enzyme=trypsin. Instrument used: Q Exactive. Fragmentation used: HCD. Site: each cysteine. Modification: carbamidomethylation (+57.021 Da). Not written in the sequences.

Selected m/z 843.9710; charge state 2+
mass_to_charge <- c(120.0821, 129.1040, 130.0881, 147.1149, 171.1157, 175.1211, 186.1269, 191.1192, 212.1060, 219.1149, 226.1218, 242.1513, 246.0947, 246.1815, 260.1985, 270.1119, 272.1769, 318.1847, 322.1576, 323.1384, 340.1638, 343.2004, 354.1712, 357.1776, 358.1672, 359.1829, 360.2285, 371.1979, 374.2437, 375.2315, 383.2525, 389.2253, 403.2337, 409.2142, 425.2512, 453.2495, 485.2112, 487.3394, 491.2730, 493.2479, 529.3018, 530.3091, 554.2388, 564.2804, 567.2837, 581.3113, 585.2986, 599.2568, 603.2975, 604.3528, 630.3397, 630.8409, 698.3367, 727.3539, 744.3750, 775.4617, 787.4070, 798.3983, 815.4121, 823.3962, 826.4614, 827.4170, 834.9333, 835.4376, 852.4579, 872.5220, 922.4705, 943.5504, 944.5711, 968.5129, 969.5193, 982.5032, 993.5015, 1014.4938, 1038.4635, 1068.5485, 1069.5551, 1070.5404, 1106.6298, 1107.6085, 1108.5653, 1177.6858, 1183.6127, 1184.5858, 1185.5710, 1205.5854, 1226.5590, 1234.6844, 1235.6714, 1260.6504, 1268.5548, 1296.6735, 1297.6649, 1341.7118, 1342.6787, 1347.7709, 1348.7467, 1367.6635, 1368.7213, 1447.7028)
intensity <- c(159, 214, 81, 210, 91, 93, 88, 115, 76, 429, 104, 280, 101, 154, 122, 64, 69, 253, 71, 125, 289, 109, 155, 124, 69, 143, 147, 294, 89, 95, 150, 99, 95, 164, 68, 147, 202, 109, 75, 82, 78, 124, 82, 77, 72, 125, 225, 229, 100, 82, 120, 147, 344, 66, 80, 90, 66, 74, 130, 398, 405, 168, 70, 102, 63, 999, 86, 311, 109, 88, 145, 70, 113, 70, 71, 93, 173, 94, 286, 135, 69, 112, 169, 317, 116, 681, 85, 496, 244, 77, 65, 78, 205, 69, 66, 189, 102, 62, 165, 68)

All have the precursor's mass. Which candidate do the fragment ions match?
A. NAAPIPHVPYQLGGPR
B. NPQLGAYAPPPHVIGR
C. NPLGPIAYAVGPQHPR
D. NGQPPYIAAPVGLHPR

B fits best.

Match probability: 99%
Assigned peaks:
175.1211,y1
212.1060,b2
242.1513,internal LGA
322.1576,b3-H2O
323.1384,b3-NH3
340.1638,b3
453.2495,b4
493.2479,b5-NH3
564.2804,b6-NH3
581.3113,b6
727.3539,b7-NH3
744.3750,b7
775.4617,y7
798.3983,b8-NH3
815.4121,b8
872.5220,y8
943.5504,y9
1106.6298,y10
1234.6844,y12
1347.7709,y13